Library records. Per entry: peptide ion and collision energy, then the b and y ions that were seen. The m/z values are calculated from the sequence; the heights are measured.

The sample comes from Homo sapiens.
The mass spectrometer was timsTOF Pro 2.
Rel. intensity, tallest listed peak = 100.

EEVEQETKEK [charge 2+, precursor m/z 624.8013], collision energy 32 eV
259.092: 83 b(2);
358.161: 69 b(3);
404.250: 85 y(3);
505.298: 100 y(4);
634.341: 89 y(5);
744.305: 68 b(6);
762.399: 88 y(6);
845.352: 57 b(7);
891.442: 56 y(7);
990.510: 75 y(8);
1102.490: 81 b(9);
1119.553: 27 y(9)

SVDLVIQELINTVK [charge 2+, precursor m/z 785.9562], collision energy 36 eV
302.135: 100 b(3);
347.229: 35 y(3);
415.219: 15 b(4);
461.272: 29 y(4);
514.287: 39 b(5);
574.356: 39 y(5);
627.371: 35 b(6);
687.440: 23 y(6);
755.430: 22 b(7);
816.483: 18 y(7);
944.541: 30 y(8);
997.556: 17 b(9);
1057.625: 33 y(9);
1110.641: 23 b(10);
1156.694: 6 y(10);
1269.778: 33 y(11);
1384.805: 14 y(12)

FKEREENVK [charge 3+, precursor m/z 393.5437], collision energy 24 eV
360.224: 23 y(3);
410.203: 31 b(6)^2;
452.230: 85 y(7)^2;
467.225: 43 b(7)^2;
489.267: 9 y(4);
516.278: 100 y(8)^2;
516.759: 28 b(8)^2;
618.309: 26 y(5);
690.357: 24 b(5);
819.400: 27 b(6);
903.453: 23 y(7);
933.442: 35 b(7)

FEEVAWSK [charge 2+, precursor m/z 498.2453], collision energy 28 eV
234.145: 5 y(2);
277.118: 9 b(2);
406.161: 9 b(3);
420.224: 11 y(3);
491.261: 24 y(4);
505.229: 5 b(4);
576.266: 8 b(5);
590.330: 20 y(5);
719.372: 100 y(6);
762.346: 6 b(6);
848.415: 46 y(7);
849.378: 8 b(7)

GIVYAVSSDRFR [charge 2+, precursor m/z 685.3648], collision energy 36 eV
270.181: 39 b(3);
322.187: 28 y(2);
433.245: 33 b(4);
478.288: 100 y(3);
504.282: 30 b(5);
593.315: 14 y(4);
603.350: 26 b(6);
680.347: 11 y(5);
690.382: 17 b(7);
767.379: 53 y(6);
866.448: 8 y(7);
892.441: 19 b(9);
937.485: 24 y(8);
1048.542: 13 b(10);
1100.548: 11 y(9);
1195.611: 16 b(11);
1199.617: 14 y(10)

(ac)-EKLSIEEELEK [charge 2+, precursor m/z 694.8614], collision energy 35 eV
276.155: 79 y(2);
389.239: 54 y(3);
500.271: 31 b(4);
518.282: 73 y(4);
647.325: 100 y(5);
871.441: 45 b(7);
1000.483: 60 b(8);
1113.567: 48 b(9);
1242.610: 26 b(10)

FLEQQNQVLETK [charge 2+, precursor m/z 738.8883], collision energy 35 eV
248.160: 30 y(2);
261.160: 23 b(2);
390.202: 62 b(3);
518.261: 6 b(4);
589.356: 18 y(5);
646.320: 67 b(5);
831.457: 81 y(7);
959.516: 100 y(8);
1087.574: 36 y(9);
1216.617: 51 y(10);
1229.616: 19 b(10);
1330.664: 5 b(11)

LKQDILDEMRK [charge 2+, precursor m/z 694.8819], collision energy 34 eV
303.214: 39 y(2);
370.245: 52 b(3);
434.254: 100 y(3);
485.272: 42 b(4);
563.297: 68 y(4);
598.356: 53 b(5);
678.324: 34 y(5);
711.440: 52 b(6);
791.408: 19 y(6);
826.467: 43 b(7);
904.492: 39 y(7);
955.509: 17 b(8);
1019.519: 38 y(8);
1147.578: 95 y(9);
1242.651: 48 b(10)

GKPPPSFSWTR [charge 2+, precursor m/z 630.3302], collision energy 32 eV
276.167: 53 y(2);
283.176: 21 b(3);
462.246: 42 y(3);
549.278: 77 y(4);
696.346: 23 y(5);
783.378: 71 y(6);
880.431: 100 y(7);
977.484: 82 y(8);
984.494: 62 b(9);
1074.537: 90 y(9)

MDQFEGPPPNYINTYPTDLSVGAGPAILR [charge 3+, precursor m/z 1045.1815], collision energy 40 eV
569.377: 53 y(5);
626.398: 88 y(6);
651.244: 26 b(5);
683.888: 95 y(14)^2;
697.436: 65 y(7);
708.266: 58 b(6);
754.457: 100 y(8);
765.420: 86 y(15)^2;
815.944: 62 y(16)^2;
853.525: 68 y(9);
940.557: 36 y(10);
1053.641: 24 y(11);
1168.668: 56 y(12);
1269.716: 11 y(13);
1366.769: 76 y(14);
1389.614: 55 b(12);
1503.657: 69 b(13)